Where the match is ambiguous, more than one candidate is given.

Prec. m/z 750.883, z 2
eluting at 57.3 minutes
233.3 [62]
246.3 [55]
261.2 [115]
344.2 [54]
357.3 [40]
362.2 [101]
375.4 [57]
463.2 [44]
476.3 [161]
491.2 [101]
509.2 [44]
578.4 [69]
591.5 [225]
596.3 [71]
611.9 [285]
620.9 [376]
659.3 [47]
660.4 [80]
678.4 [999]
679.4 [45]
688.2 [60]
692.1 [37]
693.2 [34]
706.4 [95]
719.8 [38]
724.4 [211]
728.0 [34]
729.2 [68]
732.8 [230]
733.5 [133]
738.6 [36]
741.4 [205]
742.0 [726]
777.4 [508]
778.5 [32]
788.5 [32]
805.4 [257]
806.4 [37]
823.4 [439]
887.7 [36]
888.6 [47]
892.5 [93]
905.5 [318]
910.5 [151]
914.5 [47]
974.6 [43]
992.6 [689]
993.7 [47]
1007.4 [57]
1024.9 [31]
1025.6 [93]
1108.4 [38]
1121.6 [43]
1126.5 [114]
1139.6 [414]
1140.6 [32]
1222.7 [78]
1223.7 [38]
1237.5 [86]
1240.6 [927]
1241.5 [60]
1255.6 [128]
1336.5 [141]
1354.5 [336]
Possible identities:
1) FITFSQVSDTEVK	0.99
Elemental formula: C68H105N15O23
Monoisotopic mass: 1499.7508 Da
Share of listed intensity explained: 82%
Cleavages seen: 10 of 12
Marked peaks: a2 = 233.3 | y2 = 246.3 | b2 = 261.2 | b3-H2O = 344.2 | y3-H2O = 357.3 | b3 = 362.2 | y3 = 375.4 | y4 = 476.3 | b4-H2O = 491.2 | b4 = 509.2 | b5-H2O = 578.4 | b5 = 596.3 | y11-H2O^2+ = 611.9 | y11^2+ = 620.9 | y6-H2O = 660.4 | y6 = 678.4 | y6 isotope = 679.4 | b6-H2O = 706.4 | b6 = 724.4 | prec-H2O^2+ = 742.0 | y7 = 777.4 | y7 isotope = 778.5 | b7-H2O = 805.4 | b7 = 823.4 | b8-H2O = 892.5 | y8 = 905.5 | b8 = 910.5 | y9-H2O = 974.6 | y9 = 992.6 | y9 isotope = 993.7 | b9-H2O = 1007.4 | b9 = 1025.6 | y10-H2O = 1121.6 | b10 = 1126.5 | y10 = 1139.6 | y10 isotope = 1140.6 | y11-H2O = 1222.7 | b11-H2O = 1237.5 | y11 = 1240.6 | y11 isotope = 1241.5 | b11 = 1255.6 | b12-H2O or y12-NH3 = 1336.5

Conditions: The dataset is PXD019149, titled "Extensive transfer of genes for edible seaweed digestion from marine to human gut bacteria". Sample from Bacteroides thetaiotaomicron. Cells harvested in mid-exponential phase; soluble proteome by sonication, then SDS-PAGE with 10 gel slices and trypsin digestion; nano-UPLC C18 reversed-phase on LTQ-Orbitrap. The sample: strain: 3731. Protein digestion was performed with trypsin. MS/MS on LTQ Orbitrap Classic, fragmentation by CID. Fragment masses are of low resolution, good to about 0.5 m/z.